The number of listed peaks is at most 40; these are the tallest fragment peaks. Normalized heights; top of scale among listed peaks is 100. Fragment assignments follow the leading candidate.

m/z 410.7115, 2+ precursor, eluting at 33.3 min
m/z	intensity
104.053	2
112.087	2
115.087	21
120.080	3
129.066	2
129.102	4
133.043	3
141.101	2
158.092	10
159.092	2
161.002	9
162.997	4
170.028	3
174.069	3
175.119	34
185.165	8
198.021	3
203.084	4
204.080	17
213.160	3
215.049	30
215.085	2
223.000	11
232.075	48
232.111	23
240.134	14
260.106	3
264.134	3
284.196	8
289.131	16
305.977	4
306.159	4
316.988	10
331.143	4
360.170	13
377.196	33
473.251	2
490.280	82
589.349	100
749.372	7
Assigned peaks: 175.12 (y1), 306.16 (y2), 377.20 (y3), 490.28 (y4), 589.35 (y5), 749.37 (y6), 232.08 (b2), 331.14 (b3), 158.09 (y1-NH3), 289.13 (y2-NH3), 360.17 (y3-NH3), 473.25 (y4-NH3), 204.08 (a2), 185.17 (internal VI-CO), 203.08 (internal AM), 213.16 (internal VI), 232.11 (internal C[Carbamidomethyl]V-CO), 260.11 (internal C[Carbamidomethyl]V), 284.20 (internal VIA), 104.05 (immonium M), 112.09 (immonium R-NH3), 133.04 (immonium C(cam))
Matches:
#1 AC[Carbamidomethyl]VIAMR (0.99)
PTMs: carbamidomethylation on C2
Molecular formula: C33H61N11O9S2
Calculated monoisotopic mass: 819.4095 Da
Precursor mass error: -1.3 ppm
Share of listed intensity explained: 76%
Bond coverage: 6 of 6
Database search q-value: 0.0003
Residues the ladder does not order: none

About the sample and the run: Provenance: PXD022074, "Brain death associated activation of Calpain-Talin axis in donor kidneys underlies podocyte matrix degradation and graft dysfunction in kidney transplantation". The sample is from Homo sapiens. Conditions of this sample: run type: fraction series; material: kidney cortex biopsy, pooled; fraction: gel slice 10. The digestion used trypsin. Acquired on Q Exactive HF.